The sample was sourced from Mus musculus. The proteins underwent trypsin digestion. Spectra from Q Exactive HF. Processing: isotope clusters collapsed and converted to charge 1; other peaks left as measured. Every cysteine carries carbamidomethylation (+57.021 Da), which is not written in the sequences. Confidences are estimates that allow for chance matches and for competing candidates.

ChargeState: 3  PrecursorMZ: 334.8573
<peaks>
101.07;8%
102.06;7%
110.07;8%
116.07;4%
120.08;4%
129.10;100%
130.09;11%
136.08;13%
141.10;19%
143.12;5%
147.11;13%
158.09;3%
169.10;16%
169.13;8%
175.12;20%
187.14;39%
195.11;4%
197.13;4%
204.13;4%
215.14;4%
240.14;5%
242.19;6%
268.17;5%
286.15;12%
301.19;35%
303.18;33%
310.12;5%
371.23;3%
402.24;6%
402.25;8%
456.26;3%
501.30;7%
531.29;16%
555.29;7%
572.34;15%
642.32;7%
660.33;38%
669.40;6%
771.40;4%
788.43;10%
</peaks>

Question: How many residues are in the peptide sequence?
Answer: 8 amino acid residues.

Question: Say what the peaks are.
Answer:
175.12  y1
303.18  y2
402.25  y3
531.29  y4
660.33  y5
788.43  y6
215.14  b2
158.09  y1-NH3
286.15  y2-NH3
642.32  y5-H2O
771.40  y6-NH3
197.13  b2-H2O
187.14  a2
371.23  int. LKE
101.07  imm(Q)
102.06  imm(E)

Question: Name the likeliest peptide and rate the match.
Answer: TLKEEVQR [0.99]

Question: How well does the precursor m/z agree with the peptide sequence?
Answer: The theoretical m/z is 334.8575, which gives an error of -0.5 ppm.

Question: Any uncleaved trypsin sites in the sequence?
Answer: 1 altogether: after K3.

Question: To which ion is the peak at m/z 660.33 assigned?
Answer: m/z 660.33 is identified as y5, representing the last 5 residues (EEVQR), charge 1+.